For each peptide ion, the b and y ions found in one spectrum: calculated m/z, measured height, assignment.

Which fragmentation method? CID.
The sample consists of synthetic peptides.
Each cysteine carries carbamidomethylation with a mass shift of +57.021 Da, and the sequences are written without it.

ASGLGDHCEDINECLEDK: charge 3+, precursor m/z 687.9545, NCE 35
1269.516	3 (b12)
1264.536	1 (y10)
1155.474	19 (b11)
1135.494	4 (y9)
1042.389	25 (b10)
1020.467	11 (y8)
995.909	19 (y17(2+))
958.375	20 (b17(2+))
952.393	100 (y16(2+))
927.362	8 (b9)
923.883	11 (y15(2+))
907.383	99 (y7)
900.862	29 (b16(2+))
867.341	94 (y14(2+))
838.830	8 (y13(2+))
836.341	14 (b15(2+))
798.320	4 (b8)
793.340	49 (y6)
781.317	9 (y12(2+))
779.798	7 (b14(2+))
712.787	6 (y11(2+))
699.783	14 (b13(2+))
664.297	71 (y5)
638.289	9 (b7)
635.262	56 (b12(2+))
632.772	11 (y10(2+))
578.240	43 (b11(2+))
568.250	4 (y9(2+))
521.698	26 (b10(2+))
510.737	11 (y8(2+))
504.266	21 (y4)
501.230	6 (b6)
464.185	6 (b9(2+))
454.195	21 (y7(2+))
399.664	2 (b8(2+))
397.173	5 (y6(2+))
391.182	12 (y3)
386.203	3 (b5)
332.652	3 (y5(2+))
329.182	13 (b4)
319.648	1 (b7(2+))
262.140	16 (y2)
216.098	3 (b3)

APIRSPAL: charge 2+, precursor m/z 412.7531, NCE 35
753.462	4 (y7)
693.404	61 (b7)
656.409	28 (y6)
622.367	3 (b6)
543.325	17 (y5)
525.314	12 (b5)
438.282	8 (b4)
387.224	8 (y4)
377.235	100 (y7(2+))
347.206	75 (b7(2+))
328.708	3 (y6(2+))
311.687	15 (b6(2+))
300.192	25 (y3)
282.181	8 (b3)
203.139	51 (y2)
169.097	10 (b2)
132.102	24 (y1)

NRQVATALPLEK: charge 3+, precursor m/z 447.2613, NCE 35
771.461	36 (y7)
670.363	27 (b6)
599.376	55 (y5)
597.336	9 (b11(2+))
569.315	18 (b5)
498.278	27 (b4)
486.292	91 (y4)
427.746	100 (b8(2+))
399.210	18 (b3)
386.234	36 (y7(2+))
371.204	36 (b7(2+))
335.710	27 (y6(2+))
285.161	45 (b5(2+))
271.151	9 (b2)
243.650	18 (y4(2+))
200.109	18 (b3(2+))

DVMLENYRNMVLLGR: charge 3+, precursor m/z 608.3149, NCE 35
1266.561	2 (b10)
1135.520	1 (b9)
865.376	2 (b7)
824.913	3 (b14(2+))
804.921	100 (y13(2+))
802.460	6 (y7)
796.402	20 (b13(2+))
739.401	48 (y12(2+))
702.313	1 (b6)
688.417	2 (y6)
683.318	51 (b11(2+))
633.784	25 (b10(2+))
618.338	11 (y10(2+))
588.270	5 (b5)
568.264	5 (b9(2+))
561.316	5 (y9(2+))
557.377	17 (y5)
511.242	4 (b8(2+))
479.784	5 (y8(2+))
459.227	16 (b4)
458.309	36 (y4)
346.143	9 (b3)
345.224	10 (y3)
232.140	5 (y2)
215.103	7 (b2)

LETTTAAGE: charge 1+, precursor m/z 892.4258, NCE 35
745.373	57 (b8)
688.351	100 (b7)
650.299	41 (y7)
617.314	69 (b6)
549.251	19 (y6)
546.277	17 (b5)
448.204	16 (y5)
347.156	3 (y4)
344.182	7 (b3)
276.119	2 (y3)

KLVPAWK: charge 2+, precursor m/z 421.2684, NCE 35
713.434	100 (y6)
695.424	15 (b6)
600.350	73 (y5)
509.345	6 (b5)
501.282	85 (y4)
404.229	6 (y3)
341.255	19 (b3)
333.192	8 (y2)
242.186	6 (b2)
147.113	6 (y1)

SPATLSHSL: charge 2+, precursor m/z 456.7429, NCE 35
825.446	1 (y8)
781.384	12 (b8)
728.394	93 (y7)
694.352	22 (b7)
657.357	98 (y6)
557.293	29 (b6)
556.309	94 (y5)
470.261	19 (b5)
443.225	83 (y4)
413.227	100 (y8(2+))
391.196	74 (b8(2+))
364.701	27 (y7(2+))
357.177	54 (b4)
356.193	31 (y3)
347.680	19 (b7(2+))
329.182	5 (y6(2+))
278.658	2 (y5(2+))
256.129	50 (b3)
219.134	23 (y2)
185.092	47 (b2)
132.102	2 (y1)

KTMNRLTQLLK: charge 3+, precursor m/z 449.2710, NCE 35
609.355	100 (y10(2+))
600.350	11 (b10(2+))
558.832	23 (y9(2+))
543.808	7 (b9(2+))
493.311	2 (y8(2+))
487.266	1 (b8(2+))
423.237	2 (b7(2+))
260.197	1 (y2)
147.113	3 (y1)

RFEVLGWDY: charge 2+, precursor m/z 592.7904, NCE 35
1003.500	42 (b8)
888.473	100 (b7)
752.361	4 (y6)
702.393	16 (b6)
653.293	20 (y5)
645.372	57 (b5)
540.209	29 (y4)
532.288	26 (b4)
502.253	15 (b8(2+))
483.187	8 (y3)
444.740	16 (b7(2+))
433.219	8 (b3)
304.177	1 (b2)
297.108	61 (y2)
182.081	12 (y1)

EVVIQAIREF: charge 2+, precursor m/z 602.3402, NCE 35
1038.594	25 (b9)
975.562	24 (y8)
909.552	54 (b8)
876.494	42 (y7)
763.410	84 (y6)
753.451	34 (b7)
640.366	22 (b6)
635.351	70 (y5)
569.329	12 (b5)
564.314	45 (y4)
519.801	47 (b9(2+))
488.285	9 (y8(2+))
455.279	12 (b8(2+))
451.230	100 (y3)
441.271	18 (b4)
438.751	15 (y7(2+))
382.208	3 (y6(2+))
328.187	22 (b3)
295.129	11 (y2)
229.118	13 (b2)